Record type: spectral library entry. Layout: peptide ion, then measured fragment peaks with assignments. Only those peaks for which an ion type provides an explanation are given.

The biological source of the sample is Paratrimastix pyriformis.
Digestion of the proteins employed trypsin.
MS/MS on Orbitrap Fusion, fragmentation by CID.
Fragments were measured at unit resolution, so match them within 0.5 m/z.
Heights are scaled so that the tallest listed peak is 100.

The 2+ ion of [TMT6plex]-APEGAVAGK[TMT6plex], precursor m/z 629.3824
273.3; 16 a1
301.3; 36 b1
376.3; 4 y1
433.3; 16 y2
479.3; 8 y8++
504.3; 25 y3
505.3; 2 y3 13C
527.3; 16 b3
584.3; 4 b4
603.5; 14 y4
620.3; 6 precursor-H2O++
655.3; 8 b5
674.5; 4 y5
731.4; 22 y6
732.5; 2 y6 13C
754.5; 11 b6
825.5; 8 b7
860.5; 3 y7
882.5; 2 b8
957.7; 100 y8
Conf.: high